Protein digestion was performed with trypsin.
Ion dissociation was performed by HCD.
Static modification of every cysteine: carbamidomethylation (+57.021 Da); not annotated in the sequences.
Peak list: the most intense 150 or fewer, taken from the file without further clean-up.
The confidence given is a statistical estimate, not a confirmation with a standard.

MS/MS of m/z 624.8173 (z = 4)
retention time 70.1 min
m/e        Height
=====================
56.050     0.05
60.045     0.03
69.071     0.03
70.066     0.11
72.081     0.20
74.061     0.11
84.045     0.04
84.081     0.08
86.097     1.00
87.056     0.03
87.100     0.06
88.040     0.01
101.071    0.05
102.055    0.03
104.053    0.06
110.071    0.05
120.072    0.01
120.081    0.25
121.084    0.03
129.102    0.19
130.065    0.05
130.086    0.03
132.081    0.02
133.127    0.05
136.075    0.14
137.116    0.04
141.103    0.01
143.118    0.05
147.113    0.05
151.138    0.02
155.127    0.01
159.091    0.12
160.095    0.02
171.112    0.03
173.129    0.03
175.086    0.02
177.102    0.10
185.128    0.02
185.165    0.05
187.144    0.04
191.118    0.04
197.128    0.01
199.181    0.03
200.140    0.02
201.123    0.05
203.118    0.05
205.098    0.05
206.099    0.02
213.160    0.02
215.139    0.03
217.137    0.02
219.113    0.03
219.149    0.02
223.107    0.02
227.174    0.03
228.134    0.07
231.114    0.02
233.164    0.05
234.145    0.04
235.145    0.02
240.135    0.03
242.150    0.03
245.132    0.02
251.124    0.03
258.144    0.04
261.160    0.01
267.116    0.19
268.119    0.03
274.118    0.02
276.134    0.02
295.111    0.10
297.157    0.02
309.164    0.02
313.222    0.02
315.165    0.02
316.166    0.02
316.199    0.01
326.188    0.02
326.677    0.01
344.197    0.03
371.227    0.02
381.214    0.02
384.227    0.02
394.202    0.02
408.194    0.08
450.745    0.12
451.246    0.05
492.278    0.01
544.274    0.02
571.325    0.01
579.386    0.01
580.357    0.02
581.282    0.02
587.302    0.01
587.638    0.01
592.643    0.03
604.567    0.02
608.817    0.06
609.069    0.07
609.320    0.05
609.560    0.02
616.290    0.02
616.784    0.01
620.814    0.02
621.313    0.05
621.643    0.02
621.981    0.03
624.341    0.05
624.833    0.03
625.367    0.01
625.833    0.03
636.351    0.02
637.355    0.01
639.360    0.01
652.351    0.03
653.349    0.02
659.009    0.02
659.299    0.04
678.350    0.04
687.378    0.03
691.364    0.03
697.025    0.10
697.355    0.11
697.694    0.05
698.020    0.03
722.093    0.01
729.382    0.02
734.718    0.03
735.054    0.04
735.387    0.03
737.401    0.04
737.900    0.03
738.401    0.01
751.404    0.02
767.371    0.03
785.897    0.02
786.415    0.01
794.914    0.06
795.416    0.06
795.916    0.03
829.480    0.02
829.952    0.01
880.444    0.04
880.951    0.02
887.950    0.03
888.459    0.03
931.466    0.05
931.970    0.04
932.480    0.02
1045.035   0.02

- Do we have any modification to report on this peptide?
  Yes. On the peptide: oxidation on M1.

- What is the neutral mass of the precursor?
  Computed: 2495.240 Da. Method: (m/z − 1.00728) × 4.

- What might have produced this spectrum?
  M[Oxidation]FIGGLSWDTTKKDLKDYFSK 0.99

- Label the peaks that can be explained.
  60.05 → imm(S)
74.06 → y1²⁺
84.08 → imm(K-NH3)
86.10 → imm(L/I)
87.10 → imm(L/I)+i
88.04 → imm(D)
104.05 → imm(M)
120.08 → imm(F)
121.08 → imm(F)+i
129.10 → y1-H2O
130.09 → y1-NH3
136.08 → imm(Y)
143.12 → internal IG-CO
147.11 → y1
159.09 → imm(W)
160.10 → imm(W)+i
171.11 → internal IG
173.13 → internal LS-CO
201.12 → internal LS
228.13 → internal IGG
231.11 → b2-CH4SO
233.16 → internal FI-CO
234.15 → y2
240.14 → internal GLS-H2O
258.14 → internal GLS
261.16 → internal FI
267.12 → a2
268.12 → a2+i
274.12 → internal SW
295.11 → b2
315.17 → internal GGLS
344.20 → b3-CH4SO
381.21 → y3
394.20 → y6²⁺
408.19 → b3
450.75 → y7²⁺
451.25 → y7²⁺+i
544.27 → y4
571.33 → b6-CH4SO
608.82 → parent-CH4SO⁴⁺
609.07 → parent-CH4SO⁴⁺+i
609.32 → parent-CH4SO⁴⁺+2i
621.31 → y15³⁺
621.64 → y15³⁺+i
621.98 → y15³⁺+2i
636.35 → y10²⁺
659.01 → y16³⁺
659.30 → y5
697.03 → y18³⁺
697.36 → y18³⁺+i
697.69 → y18³⁺+2i
734.72 → y19³⁺
735.05 → y19³⁺+i
735.39 → y19³⁺+2i
737.40 → y12²⁺
737.90 → y12²⁺+i
738.40 → y12²⁺+2i
794.91 → y13²⁺
795.42 → y13²⁺+i
795.92 → y13²⁺+2i
887.95 → y14²⁺
888.46 → y14²⁺+i
931.47 → y15²⁺
931.97 → y15²⁺+i
932.48 → y15²⁺+2i
1045.04 → y18²⁺

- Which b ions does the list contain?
  b2 and b3.

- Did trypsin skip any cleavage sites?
  n = 3; after K12, K13 and K16.

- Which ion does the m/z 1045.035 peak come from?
  The signal at m/z 1045.035 is annotated y18²⁺: the last 18 residues (GGLSWDTTKKDLKDYFSK), charge 2+.

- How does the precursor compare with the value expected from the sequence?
  The m/z calculates to 624.8174, so the error is -0.2 ppm.